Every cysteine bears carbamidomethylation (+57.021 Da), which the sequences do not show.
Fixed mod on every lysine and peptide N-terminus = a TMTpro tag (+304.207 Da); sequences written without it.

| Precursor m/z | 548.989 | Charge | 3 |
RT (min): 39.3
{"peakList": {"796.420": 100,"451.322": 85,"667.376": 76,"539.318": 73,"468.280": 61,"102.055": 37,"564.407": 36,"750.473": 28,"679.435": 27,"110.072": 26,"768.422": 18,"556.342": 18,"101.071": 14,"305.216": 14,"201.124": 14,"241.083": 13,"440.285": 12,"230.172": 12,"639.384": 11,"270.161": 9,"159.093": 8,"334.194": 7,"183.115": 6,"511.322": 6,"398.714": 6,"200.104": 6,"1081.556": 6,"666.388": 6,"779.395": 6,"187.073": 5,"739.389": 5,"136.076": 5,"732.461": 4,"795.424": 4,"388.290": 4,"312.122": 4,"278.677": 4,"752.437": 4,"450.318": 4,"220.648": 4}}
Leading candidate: YAQEVADLK (0.99)
Modified residues: only the fixed ones
Annotation: 451.32 (y(1)) | 564.41 (y(2)) | 679.44 (y(3)) | 750.47 (y(4)) | 468.28 (b(1)) | 539.32 (b(2)) | 667.38 (b(3)) | 796.42 (b(4)) | 1081.56 (b(7)) | 732.46 (y(4)-H2O) | 779.40 (b(4)-NH3) | 440.29 (a(1)) | 511.32 (a(2)) | 639.38 (a(3)) | 768.42 (a(4)) | 187.07 (int AD) | 200.10 (int AQ) | 101.07 (imm. Q) | 102.06 (imm. E) | 136.08 (imm. Y) | 305.22 (whole tag)

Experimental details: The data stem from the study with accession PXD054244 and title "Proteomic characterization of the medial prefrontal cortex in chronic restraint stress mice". Organism(s): Mus musculus. Conditions of this sample: material: medial prefrontal cortex. The digesting enzyme was trypsin. The data come from Orbitrap Fusion Lumos.